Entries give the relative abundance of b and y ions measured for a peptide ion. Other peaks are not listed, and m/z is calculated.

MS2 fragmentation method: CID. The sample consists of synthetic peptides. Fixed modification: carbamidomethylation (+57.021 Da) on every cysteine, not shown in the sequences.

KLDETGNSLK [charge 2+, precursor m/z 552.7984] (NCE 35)
242.19|87 <b2>;
259.65|4 <y5(2+)>;
260.20|39 <y2>;
294.16|6 <b5(2+)>;
310.17|8 <y6(2+)>;
322.67|10 <b6(2+)>;
347.23|45 <y3>;
357.21|161 <b3>;
379.69|3 <b7(2+)>;
423.20|61 <b8(2+)>;
432.21|1 <y8(2+)>;
461.27|43 <y4>;
479.75|13 <b9(2+)>;
486.26|58 <b4>;
518.29|148 <y5>;
587.30|32 <b5>;
619.34|307 <y6>;
644.33|18 <b6>;
748.38|392 <y7>;
758.37|45 <b7>;
845.40|165 <b8>;
863.41|999 <y8>;
958.48|247 <b9>;
976.49|851 <y9>

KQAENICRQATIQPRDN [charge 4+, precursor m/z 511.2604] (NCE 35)
229.12|3 <b4(2+)>;
248.09|7 <y2>;
251.12|97 <y4(2+)>;
257.16|3 <b2>;
286.15|5 <b5(2+)>;
315.15|86 <y5(2+)>;
334.17|6 <b8(3+)>;
342.69|65 <b6(2+)>;
371.70|79 <y6(2+)>;
376.86|12 <b9(3+)>;
400.21|13 <y10(3+)>;
400.54|13 <b10(3+)>;
404.19|11 <y3>;
422.70|35 <b7(2+)>;
434.22|186 <b11(3+)>;
453.56|16 <y11(3+)>;
457.24|188 <b4>;
471.91|136 <b12(3+)>;
491.25|31 <y12(3+)>;
501.24|999 <y4>;
529.27|7 <y13(3+)>;
564.78|23 <b9(2+)>;
571.28|47 <b5>;
572.28|20 <y14(3+)>;
598.98|26 <b15(3+)>;
600.30|208 <b10(2+)>;
629.30|394 <y5>;
637.33|67 <b16(3+)>;
638.65|38 <y16(3+)>;
650.82|986 <b11(2+)>;
679.83|74 <y11(2+)>;
684.37|31 <b6>;
707.37|516 <b12(2+)>;
736.38|5 <y12(2+)>;
742.38|65 <y6>;
771.40|148 <b13(2+)>;
793.40|4 <y13(2+)>;
843.43|4 <y7>;
844.40|6 <b7>;
893.44|6 <y15(2+)>;
914.47|1 <y8>;
955.49|1 <b16(2+)>;
957.47|1 <y16(2+)>;
1000.50|1 <b8>

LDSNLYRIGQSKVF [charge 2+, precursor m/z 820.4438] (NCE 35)
229.12|1 <b2>;
265.15|9 <y2>;
316.15|6 <b3>;
393.25|20 <y3>;
430.19|25 <b4>;
480.28|45 <y4>;
488.27|2 <b8(2+)>;
516.78|1 <b9(2+)>;
543.28|38 <b5>;
549.31|7 <y9(2+)>;
605.85|24 <y10(2+)>;
608.34|8 <y5>;
662.87|20 <y11(2+)>;
665.36|54 <y6>;
688.37|114 <b12(2+)>;
706.34|546 <b6>;
706.39|546 <y12(2+)>;
737.90|999 <b13(2+)>;
763.90|35 <y13(2+)>;
778.45|62 <y7>;
862.44|150 <b7>;
934.55|73 <y8>;
975.53|181 <b8>;
1032.55|73 <b9>;
1097.61|117 <y9>;
1160.61|205 <b10>;
1210.69|24 <y10>;
1247.64|120 <b11>;
1324.74|7 <y11>;
1375.73|62 <b12>;
1411.77|7 <y12>;
1474.80|1 <b13>;
1526.80|2 <y13>

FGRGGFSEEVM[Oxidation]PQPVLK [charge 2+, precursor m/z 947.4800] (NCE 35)
359.27|17 <y3>;
361.20|47 <b3>;
418.22|16 <b4>;
419.70|14 <b8(2+)>;
456.32|600 <y4>;
464.27|19 <y8(2+)>;
475.24|18 <b5>;
484.22|12 <b9(2+)>;
533.75|25 <b10(2+)>;
584.38|30 <y5>;
593.31|18 <y10(2+)>;
607.27|29 <b11(2+)>;
622.31|66 <b6>;
636.83|19 <y11(2+)>;
655.80|13 <b12(2+)>;
681.43|466 <y6>;
709.34|43 <b7>;
710.36|27 <y12(2+)>;
719.82|162 <b13(2+)>;
738.87|11 <y13(2+)>;
767.38|15 <y14(2+)>;
768.35|98 <b14(2+)>;
817.89|269 <b15(2+)>;
828.46|215 <y7>;
838.38|298 <b8>;
845.44|64 <y15(2+)>;
874.43|379 <b16(2+)>;
927.53|132 <y8>;
967.43|310 <b9>;
1056.58|116 <y9>;
1066.50|502 <b10>;
1185.62|50 <y10>;
1213.53|999 <b11>;
1272.65|61 <y11>;
1310.58|51 <b12>;
1419.72|15 <y12>;
1438.64|786 <b13>;
1476.74|7 <y13>;
1533.76|60 <y14>;
1535.69|12 <b14>;
1634.76|228 <b15>;
1689.86|3 <y15>;
1746.88|4 <y16>;
1747.85|97 <b16>

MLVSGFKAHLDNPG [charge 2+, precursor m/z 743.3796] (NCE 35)
245.13|93 <b2>;
287.14|54 <y3>;
344.20|72 <b3>;
362.17|1 <y7(2+)>;
382.21|4 <b7(2+)>;
402.16|26 <y4>;
426.22|3 <y8(2+)>;
431.23|33 <b4>;
486.26|22 <b9(2+)>;
488.25|17 <b5>;
515.25|45 <y5>;
528.27|15 <y10(2+)>;
542.80|25 <b10(2+)>;
571.78|89 <y11(2+)>;
600.32|76 <b11(2+)>;
621.32|280 <y12(2+)>;
635.32|92 <b6>;
652.30|117 <y6>;
657.34|999 <b12(2+)>;
677.86|81 <y13(2+)>;
705.86|160 <b13(2+)>;
723.34|80 <y7>;
763.42|22 <b7>;
834.45|99 <b8>;
851.44|97 <y8>;
971.51|202 <b9>;
998.51|71 <y9>;
1055.53|139 <y10>;
1084.60|146 <b10>;
1142.56|213 <y11>;
1199.62|221 <b11>;
1241.63|74 <y12>;
1313.67|227 <b12>;
1354.71|2 <y13>

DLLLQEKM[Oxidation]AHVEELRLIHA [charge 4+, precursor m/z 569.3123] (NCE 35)
227.11|33 <y2>;
227.14|33 <y4(2+)>;
229.12|98 <b2>;
241.49|3 <y6(3+)>;
284.51|3 <y7(3+)>;
305.20|2 <y5(2+)>;
327.52|5 <y8(3+)>;
340.20|7 <y3>;
342.20|66 <b3>;
360.55|2 <y9(3+)>;
361.74|287 <y6(2+)>;
399.21|3 <b10(3+)>;
420.74|3 <b7(2+)>;
426.26|16 <y7(2+)>;
432.23|3 <b11(3+)>;
453.28|11 <y4>;
455.29|27 <b4>;
475.25|10 <b12(3+)>;
478.92|20 <y12(3+)>;
494.26|12 <b8(2+)>;
529.78|19 <b9(2+)>;
555.96|9 <b14(3+)>;
564.63|1 <y14(3+)>;
583.34|9 <b5>;
598.31|31 <b10(2+)>;
607.99|150 <b15(3+)>;
608.84|23 <y10(2+)>;
609.38|32 <y5>;
644.36|33 <y11(2+)>;
645.68|791 <b16(3+)>;
647.84|27 <b11(2+)>;
683.38|999 <b17(3+)>;
712.37|27 <b12(2+)>;
712.39|27 <b6>;
717.88|23 <y12(2+)>;
720.41|17 <y18(3+)>;
722.47|15 <y6>;
729.06|100 <b18(3+)>;
776.89|271 <b13(2+)>;
781.93|25 <y13(2+)>;
833.43|3 <b14(2+)>;
840.48|8 <b7>;
846.45|34 <y14(2+)>;
851.51|8 <y7>;
910.48|56 <y15(2+)>;
911.48|15 <b15(2+)>;
967.02|1 <y16(2+)>;
968.02|8 <b16(2+)>;
980.55|15 <y8>;
987.52|2 <b8>;
1023.56|2 <y17(2+)>;
1024.56|21 <b17(2+)>;
1058.56|5 <b9>;
1079.62|7 <y9>;
1195.61|1 <b10>;
1216.68|1 <y10>;
1287.72|1 <y11>;
1294.68|1 <b11>;
1423.72|1 <b12>;
1434.75|1 <y12>;
1552.77|1 <b13>

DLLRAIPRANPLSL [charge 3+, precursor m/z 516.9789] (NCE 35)
219.13|237 <y2>;
229.12|6 <b2>;
285.17|4 <b5(2+)>;
332.22|2 <y3>;
341.72|16 <b6(2+)>;
342.20|8 <b3>;
390.24|1 <b7(2+)>;
429.27|27 <y4>;
434.26|4 <y8(2+)>;
490.80|7 <y9(2+)>;
498.30|7 <b4>;
503.81|13 <b9(2+)>;
526.32|1 <y10(2+)>;
543.31|2 <y5>;
560.83|273 <b10(2+)>;
569.34|11 <b5>;
604.37|2 <y11(2+)>;
609.36|29 <b11(2+)>;
614.35|3 <y6>;
660.91|12 <y12(2+)>;
665.90|999 <b12(2+)>;
682.42|10 <b6>;
709.42|681 <b13(2+)>;
717.45|1 <y13(2+)>;
770.45|1 <y7>;
779.48|1 <b7>;
867.50|7 <y8>;
935.58|1 <b8>;
1006.62|1 <b9>;
1051.63|1 <y10>;
1120.66|1 <b10>;
1217.71|1 <b11>